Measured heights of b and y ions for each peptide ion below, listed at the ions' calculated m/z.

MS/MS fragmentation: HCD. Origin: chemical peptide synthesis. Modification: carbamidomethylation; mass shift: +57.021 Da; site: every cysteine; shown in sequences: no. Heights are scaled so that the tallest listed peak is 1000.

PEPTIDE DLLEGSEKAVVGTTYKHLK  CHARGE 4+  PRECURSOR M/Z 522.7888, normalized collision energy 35
147.113/777[y1] 229.118/1000[b2] 260.197/283[y2] 342.202/83[b3] 344.711/52[y5^2+] 395.235/121[y6^2+] 397.256/226[y3] 445.758/94[y7^2+] 471.245/23[b4] 474.269/205[y8^2+]
520.963/26[y14^3+] 523.803/146[y9^2+] 525.351/76[y4] 539.970/280[y15^3+] 571.309/142[b11^2+] 573.338/72[y10^2+] 582.984/327[y16^3+] 608.856/80[y11^2+] 620.679/472[y17^3+] 672.904/53[y12^2+]
688.414/120[y5] 737.425/45[y13^2+] 780.941/33[y14^2+] 789.462/141[y6] 809.452/322[y15^2+] 873.973/160[y16^2+] 890.509/61[y7] 930.515/31[y17^2+] 947.531/200[y8] 1046.599/91[y9]
1145.668/34[y10] 1216.705/30[y11]

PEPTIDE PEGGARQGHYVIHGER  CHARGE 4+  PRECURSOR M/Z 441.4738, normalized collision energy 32
175.119/248[y1] 227.103/159[b2] 249.625/500[y4^2+] 297.479/47[b9^3+] 304.162/32[y2] 306.167/162[y5^2+] 351.834/78[b10^3+] 355.701/35[y6^2+] 361.183/582[y3] 377.186/23[b8^2+]
384.856/30[b11^3+] 437.233/153[y7^2+] 445.715/746[b9^2+] 493.924/24[y13^3+] 498.242/1000[y4] 505.762/58[y8^2+] 512.931/420[y14^3+] 527.247/515[b10^2+] 534.273/32[y9^2+] 555.945/486[y15^3+]
568.284/22[b6] 576.781/177[b11^2+] 611.326/768[y5] 710.394/413[y6] 768.893/56[y14^2+] 873.458/198[y7] 890.423/73[b9]

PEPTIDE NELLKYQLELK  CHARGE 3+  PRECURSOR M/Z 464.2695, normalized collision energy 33
147.113/315[y1] 244.093/274[b2] 251.665/9[y4^2+] 260.197/542[y2] 357.177/99[b3] 389.239/143[y3] 397.226/21[y6^2+] 461.274/671[y7^2+] 502.324/350[y4] 517.816/623[y8^2+]
574.358/188[y9^2+] 630.382/227[y5] 638.879/50[y10^2+] 761.419/5[b6] 793.445/1000[y6] 921.540/330[y7] 1034.625/53[y8]

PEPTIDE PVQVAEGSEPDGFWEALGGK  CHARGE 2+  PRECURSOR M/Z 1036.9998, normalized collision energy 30
147.113/60[y1] 197.128/176[b2] 204.134/44[y2] 261.156/248[y3] 325.187/1000[b3] 374.240/144[y4] 424.255/367[b4] 445.277/197[y5] 495.293/207[b5] 574.320/117[y6]
624.335/139[b6] 681.357/84[b7] 760.399/184[y7] 768.389/48[b8] 897.431/76[b9] 964.489/179[y9] 1176.568/481[y11] 1305.611/78[y12] 1313.601/41[b13] 1392.643/97[y13]
1449.664/256[y14] 1578.707/125[y15] 1649.744/156[y16] 1748.813/55[y17]

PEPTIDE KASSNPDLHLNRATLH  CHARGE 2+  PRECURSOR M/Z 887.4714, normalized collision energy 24
156.077/219[y1] 269.161/54[y2] 488.246/122[b5] 585.299/68[b6] 597.347/47[y5] 700.326/313[b7] 711.390/80[y6] 744.389/64[y13^2+] 753.395/97[b14^2+] 787.905/310[y14^2+]
809.937/1000[b15^2+] 813.410/97[b8] 823.424/527[y15^2+] 824.474/117[y7] 950.469/90[b9] 961.533/202[y8] 1074.617/249[y9] 1286.696/176[y11]

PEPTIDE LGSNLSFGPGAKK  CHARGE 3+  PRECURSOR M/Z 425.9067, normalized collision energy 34
147.113/259[y1] 171.113/281[b2] 250.663/298[y5^2+] 258.145/64[b3] 275.208/249[y2] 279.174/203[y6^2+] 346.245/95[y3] 352.708/57[y7^2+] 372.188/233[b4] 396.224/90[y8^2+]
403.266/295[y4] 452.766/115[y9^2+] 485.272/148[b5] 500.319/631[y5] 509.788/67[y10^2+] 557.341/1000[y6] 572.304/92[b6] 581.814/203[y12^2+] 704.409/708[y7] 791.441/911[y8]
904.525/221[y9]

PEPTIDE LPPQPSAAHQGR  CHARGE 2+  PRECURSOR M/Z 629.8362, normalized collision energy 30
175.119/13[y1] 211.144/129[b2] 412.212/28[y8^2+] 436.255/78[b4] 524.768/86[y10^2+] 573.294/1000[y11^2+] 823.417/371[y8] 951.476/26[y9] 1048.528/572[y10]

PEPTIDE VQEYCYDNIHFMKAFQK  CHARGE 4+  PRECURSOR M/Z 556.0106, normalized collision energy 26
147.113/43[y1] 228.134/452[b2] 275.171/19[y2] 357.177/173[b3] 421.894/40[y10^3+] 422.240/61[y3] 450.244/53[y7^2+] 460.236/47[y11^3+] 493.277/72[y4] 514.591/71[y12^3+]
518.773/252[y8^2+] 520.240/105[b4] 567.934/282[y13^3+] 575.315/75[y9^2+] 621.372/63[y5] 622.289/344[y14^3+] 632.337/331[y10^2+] 665.303/73[y15^3+] 680.271/115[b5] 689.850/774[y11^2+]
707.989/81[y16^3+] 752.412/38[y6] 771.382/1000[y12^2+] 851.397/557[y13^2+] 899.481/75[y7] 932.929/72[y14^2+] 1036.540/68[y8]